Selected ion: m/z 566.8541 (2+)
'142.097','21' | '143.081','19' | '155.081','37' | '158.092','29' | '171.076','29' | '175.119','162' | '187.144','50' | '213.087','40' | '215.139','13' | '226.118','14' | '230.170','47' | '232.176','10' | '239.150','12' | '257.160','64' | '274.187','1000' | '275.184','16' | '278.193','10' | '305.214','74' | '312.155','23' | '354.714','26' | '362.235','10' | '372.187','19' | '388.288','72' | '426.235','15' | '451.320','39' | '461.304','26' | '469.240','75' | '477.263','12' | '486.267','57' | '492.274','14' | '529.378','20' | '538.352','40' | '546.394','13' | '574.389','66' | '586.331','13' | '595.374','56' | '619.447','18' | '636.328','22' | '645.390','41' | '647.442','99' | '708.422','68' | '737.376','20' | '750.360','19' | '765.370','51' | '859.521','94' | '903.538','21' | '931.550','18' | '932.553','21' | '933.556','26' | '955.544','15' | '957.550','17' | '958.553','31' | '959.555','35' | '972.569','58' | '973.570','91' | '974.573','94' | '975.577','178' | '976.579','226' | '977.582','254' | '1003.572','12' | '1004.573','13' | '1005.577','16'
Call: TIK(tmtpro)PDVR (strong)
Chemical formula: C44[13C]7H90N12[15N]2O14 | Precursor error: -0.0 ppm | Taxon: Homo sapiens | Precursor neutral mass: 1131.694 Da | Order taken from the database: T1-I2, P4-D5
Fragment annotation: 158.092 = y1-NH3+ | 175.119 = y1+ | 187.144 = a2+ | 213.087 = int PD | 215.139 = b2+ | 257.160 = y2-NH3+ | 274.187 = y2+ | 305.214 = tag ion | 312.155 = int PDV | 372.187 = y3-NH3+ | 469.240 = y4-NH3+ | 486.267 = y4+ | 546.394 = int IK(tmtpro) | 619.447 = a3+ | 645.390 = int K(tmtpro)PD | 647.442 = b3+ | 859.521 = b5+

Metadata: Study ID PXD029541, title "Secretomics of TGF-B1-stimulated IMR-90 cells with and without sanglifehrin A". The sample material stems from Homo sapiens. The study asks whether the natural product sanglifehrin A, which targets the collagen chaperone cyclophilin B, reduces collagen secretion by activated myofibroblasts. The secreted proteins of TGF-beta1-stimulated IMR-90 lung fibroblasts, with and without sanglifehrin A, were profiled by TMT-labelled quantitative proteomics. Each run holds a fraction of one multiplexed pool. Sample conditions: strain: IMR-90; material: lung fibroblast culture supernatant (secretome); method: TMT multiplexed, Orbitrap Fusion Lumos; extract: tryptic peptides. Protease used: trypsin.